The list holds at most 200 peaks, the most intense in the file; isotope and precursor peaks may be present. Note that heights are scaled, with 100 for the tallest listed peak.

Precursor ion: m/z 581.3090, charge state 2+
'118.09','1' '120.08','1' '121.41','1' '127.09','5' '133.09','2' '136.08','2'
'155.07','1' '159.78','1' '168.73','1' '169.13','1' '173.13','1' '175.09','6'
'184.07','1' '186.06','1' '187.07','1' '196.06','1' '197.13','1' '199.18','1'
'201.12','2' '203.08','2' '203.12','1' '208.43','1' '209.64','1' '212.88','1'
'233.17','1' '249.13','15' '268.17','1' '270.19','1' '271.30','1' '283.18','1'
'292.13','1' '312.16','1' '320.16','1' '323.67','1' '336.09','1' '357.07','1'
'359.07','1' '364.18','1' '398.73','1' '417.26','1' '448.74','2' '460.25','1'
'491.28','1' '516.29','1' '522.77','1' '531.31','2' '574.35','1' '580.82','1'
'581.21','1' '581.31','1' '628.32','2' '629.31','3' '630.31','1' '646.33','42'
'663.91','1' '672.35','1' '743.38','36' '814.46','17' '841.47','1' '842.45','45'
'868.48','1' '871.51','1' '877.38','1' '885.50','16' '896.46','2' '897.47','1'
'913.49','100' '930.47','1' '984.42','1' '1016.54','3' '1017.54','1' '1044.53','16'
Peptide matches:
- RLFNDPVAMV | high
Modifications: none | Molecular formula: C52H84N14O14S | Calculated monoisotopic mass: 1160.6012 Da | Precursor error: +1.9 ppm | Share of listed intensity explained: 91% | Protein: Dol-P-Man:Man(5)GlcNAc(2)-PP-Dol alpha-1,3-mannosyltransferase (ALG3, Q92685) | Precursor neutral mass: 1160.603 Da
Fragment matches:
y1 118.09
y2 249.13
y3 320.16
b2 270.19
b3 417.26
b4 531.31
b5 646.33
b5^2 323.67
b6 743.38
b7 842.45
b8 913.49
b9 1044.53
b9^2 522.77
b5-18 628.32
b5-17 629.31
b8-17 896.46
b8-17^2 448.74
a7 814.46
a8 885.50
a9 1016.54
parent^2 581.31
int PV-28 169.13
int AM-28 175.09
int PV 197.13
int AM 203.08
int PVA 268.17
int DPV 312.16
imm(F) 120.08
b5-17+i 630.31
b8-17+i 897.47
a9+i 1017.54

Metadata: The specimen is from Homo sapiens. Recorded for this sample: material: primary tumor tissue (colon); clinical group: colorectal adenocarcinoma; extract: HLA class I peptides (W6/32 immunoprecipitation). Enzyme field: none; sample not digested. MS instrument: Orbitrap Ascend.